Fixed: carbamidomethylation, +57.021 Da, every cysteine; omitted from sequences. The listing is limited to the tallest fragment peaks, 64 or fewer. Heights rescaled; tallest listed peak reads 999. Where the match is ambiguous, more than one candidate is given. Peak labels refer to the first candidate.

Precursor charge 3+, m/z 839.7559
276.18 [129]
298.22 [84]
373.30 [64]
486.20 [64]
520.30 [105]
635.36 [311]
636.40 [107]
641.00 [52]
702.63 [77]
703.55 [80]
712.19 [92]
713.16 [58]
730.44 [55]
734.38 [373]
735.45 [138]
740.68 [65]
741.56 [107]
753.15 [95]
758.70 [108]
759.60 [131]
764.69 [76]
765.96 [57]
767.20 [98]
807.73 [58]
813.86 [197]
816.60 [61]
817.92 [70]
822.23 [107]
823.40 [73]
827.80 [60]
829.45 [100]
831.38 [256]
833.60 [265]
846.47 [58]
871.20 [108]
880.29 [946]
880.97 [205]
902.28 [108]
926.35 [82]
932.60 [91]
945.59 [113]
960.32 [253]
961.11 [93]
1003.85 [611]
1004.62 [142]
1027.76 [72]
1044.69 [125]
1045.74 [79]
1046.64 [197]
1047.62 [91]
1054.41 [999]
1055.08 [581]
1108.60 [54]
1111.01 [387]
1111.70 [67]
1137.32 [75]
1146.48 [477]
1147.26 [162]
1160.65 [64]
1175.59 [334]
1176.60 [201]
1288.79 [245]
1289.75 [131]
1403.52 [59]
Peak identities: 831.38 = y15^2, 880.29 = y16^2 +P, 960.32 = y17^2 +C, 1003.85 = y18^2 +S, 1054.41 = y19^2 +T, 1111.01 = y20^2 +I, 1146.48 = y21^2 +A, 298.22 = b3 +LLA, 759.60 = b7, 807.73 = b15^2
Proposed peptides:
  LLAITSCPN(deam)GIAHTYMAAENLQK [low]
  LLAITSCPNGIAHTYMAAEN(deam)LQK [very low]
  LLAITSCPNGIAHTYMAAENLQ(deam)K [very low]
The peaks do not settle the modification site.
Source protein: PTS system mannose-specific EIIBCA component (manP, O31645)
Taxon: Bacillus subtilis
Observed mass: 2516.246 Da

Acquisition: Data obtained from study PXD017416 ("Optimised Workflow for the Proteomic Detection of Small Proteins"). Taxon: Bacillus subtilis subsp. subtilis str. 168. Sample conditions: strain: 168 trp+; material: cells; extract: trypsin digest; method: LTQ Orbitrap Elite, CID. Enzymatic digestion was performed using trypsin. MS2 fragmentation method: CID. The fragment scans are low resolution (about ±0.5 m/z).